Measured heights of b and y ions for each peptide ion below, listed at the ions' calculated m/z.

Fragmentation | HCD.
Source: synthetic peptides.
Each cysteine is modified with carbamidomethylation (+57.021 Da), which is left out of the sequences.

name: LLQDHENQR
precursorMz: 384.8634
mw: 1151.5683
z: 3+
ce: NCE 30
mz: [175.119,227.175,303.178,342.165,399.678,417.220,463.707,520.249,546.263,683.322,798.349,926.407]
h: [24,7,12,58,29,30,30,100,44,38,49,5]
ann: ["y(1)+","b(2)+","y(2)+","y(5)++","y(6)++","y(3)+","y(7)++","y(8)++","y(4)+","y(5)+","y(6)+","y(7)+"]

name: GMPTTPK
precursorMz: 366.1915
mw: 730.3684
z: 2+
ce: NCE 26
mz: [147.113,189.069,244.166,272.160,337.681,345.213,446.261,543.314]
h: [4,12,32,100,1,11,12,81]
ann: ["y(1)+","b(2)+","y(2)+","y(5)++","y(6)++","y(3)+","y(4)+","y(5)+"]

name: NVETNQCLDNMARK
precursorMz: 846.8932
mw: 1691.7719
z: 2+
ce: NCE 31
mz: [147.113,214.119,343.161,619.334,625.292,675.816,734.361,740.338,789.872,1007.476,1135.535,1249.578,1350.625,1479.668]
h: [27,100,55,61,17,54,21,77,22,84,30,30,68,49]
ann: ["y(1)+","b(2)+","b(3)+","y(5)+","y(10)++","y(11)++","y(6)+","y(12)++","y(13)++","y(8)+","y(9)+","y(10)+","y(11)+","y(12)+"]

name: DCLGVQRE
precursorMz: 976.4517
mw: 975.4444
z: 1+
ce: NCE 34
mz: [148.060,276.065,304.162,389.149,432.220,446.170,531.289,545.239,588.310,673.297,701.394,829.398,861.425]
h: [2,15,5,7,4,27,2,11,4,2,5,9,100]
ann: ["y(1)+","b(2)+","y(2)+","b(3)+","y(3)+","b(4)+","y(4)+","b(5)+","y(5)+","b(6)+","y(6)+","b(7)+","y(7)+"]

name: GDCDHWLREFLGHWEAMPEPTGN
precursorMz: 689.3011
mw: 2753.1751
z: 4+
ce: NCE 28
mz: [133.061,173.056,190.082,291.130,388.183,541.909,585.172,603.935,614.278,646.950,670.629,714.309,715.320,743.830,746.660,789.674,812.360,969.921,1005.439,1070.959,1119.486,1184.007,1429.632,1486.653]
h: [58,56,53,10,54,2,3,7,3,31,100,16,10,5,6,9,21,22,75,59,3,25,3,2]
ann: ["y(1)+","b(2)+","y(2)+","y(3)+","y(4)+","b(13)+++","b(5)+","b(14)+++","y(6)+","b(15)+++","b(16)+++","b(17)+++","b(11)++","b(12)++","b(18)+++","b(19)+++","b(13)++","b(15)++","b(16)++","b(17)++","b(18)++","b(19)++","b(11)+","b(12)+"]

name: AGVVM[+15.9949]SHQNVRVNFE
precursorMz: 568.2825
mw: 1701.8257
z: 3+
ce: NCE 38
mz: [129.066,148.060,228.134,295.129,327.203,409.172,508.240,571.789,598.304,615.305,664.341,688.822,704.859,738.357,763.410,787.891,816.402,877.453,1005.511,1142.570,1229.602,1376.638]
h: [40,57,68,41,8,7,3,90,10,53,56,46,10,45,29,5,11,82,100,31,46,4]
ann: ["b(2)+","y(1)+","b(3)+","y(2)+","b(4)+","y(3)+","y(4)+","y(9)++","b(11)++","y(10)++","y(5)+","y(11)++","b(13)++","y(12)++","y(6)+","y(13)++","y(14)++","y(7)+","y(8)+","y(9)+","y(10)+","y(11)+"]

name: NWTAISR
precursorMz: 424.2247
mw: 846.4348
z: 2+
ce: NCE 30
mz: [175.119,262.151,301.130,375.235,446.272,547.320,733.399]
h: [16,9,11,13,39,100,5]
ann: ["y(1)+","y(2)+","b(2)+","y(3)+","y(4)+","y(5)+","y(6)+"]

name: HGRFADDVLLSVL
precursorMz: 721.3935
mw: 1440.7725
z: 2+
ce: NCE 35
mz: [132.102,195.088,231.170,318.202,342.664,351.189,400.178,449.712,506.254,562.796,569.294,606.312,655.846,684.321,799.348,898.417,1011.501,1124.585,1211.617,1247.699,1304.721]
h: [3,1,9,1,3,2,100,83,46,6,2,4,1,11,41,42,25,4,2,1,1]
ann: ["y(1)+","b(2)+","y(2)+","y(3)+","b(6)++","b(3)+","b(7)++","b(8)++","b(9)++","b(10)++","b(5)+","b(11)++","b(12)++","b(6)+","b(7)+","b(8)+","b(9)+","b(10)+","b(11)+","y(11)+","y(12)+"]

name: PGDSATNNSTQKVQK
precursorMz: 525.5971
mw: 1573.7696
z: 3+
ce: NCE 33
mz: [147.113,155.081,270.108,275.171,357.140,366.224,374.240,428.178,466.762,502.335,529.225,574.307,609.826,630.393,643.268,650.810,653.341,710.855,739.366,757.311,818.473,932.516,1046.559,1147.607]
h: [62,40,66,43,20,9,38,44,14,37,26,32,30,32,33,11,40,29,100,16,48,33,16,14]
ann: ["y(1)+","b(2)+","b(3)+","y(2)+","b(4)+","y(6)++","y(3)+","b(5)+","y(8)++","y(4)+","b(6)+","y(10)++","y(11)++","y(5)+","b(7)+","b(13)++","y(12)++","y(13)++","y(14)++","b(8)+","y(7)+","y(8)+","y(9)+","y(10)+"]

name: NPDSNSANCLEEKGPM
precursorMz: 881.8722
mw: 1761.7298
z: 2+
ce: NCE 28
mz: [212.103,247.111,304.133,327.130,414.162,432.228,561.270,690.313,824.851,963.427,1077.470,1148.507,1349.582]
h: [31,100,80,29,32,63,42,46,90,38,44,40,30]
ann: ["b(2)+","y(2)+","y(3)+","b(3)+","b(4)+","y(4)+","y(5)+","y(6)+","y(15)++","y(8)+","y(9)+","y(10)+","y(12)+"]

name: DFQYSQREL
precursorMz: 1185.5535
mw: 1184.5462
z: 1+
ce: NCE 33
mz: [263.103,391.161,417.246,545.304,554.225,632.336,641.257,769.315,795.400,923.458,925.416,1054.459,1070.526]
h: [11,31,8,6,12,6,6,2,6,4,15,9,100]
ann: ["b(2)+","b(3)+","y(3)+","y(4)+","b(4)+","y(5)+","b(5)+","b(6)+","y(6)+","y(7)+","b(7)+","b(8)+","y(8)+"]

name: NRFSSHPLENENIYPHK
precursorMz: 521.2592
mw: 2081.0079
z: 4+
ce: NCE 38
mz: [147.113,253.130,271.151,272.648,284.172,365.175,381.224,413.701,418.220,470.243,505.252,534.765,544.288,591.786,592.284,656.307,713.329,729.343,771.415,939.480,1068.522]
h: [21,8,5,1,42,38,55,14,3,30,5,43,22,46,49,26,17,100,2,5,3]
ann: ["y(1)+","b(4)++","b(2)+","y(4)++","y(2)+","b(6)++","y(3)+","b(7)++","b(3)+","b(8)++","b(4)+","b(9)++","y(4)+","b(10)++","b(5)+","b(11)++","b(12)++","b(6)+","y(6)+","b(8)+","b(9)+"]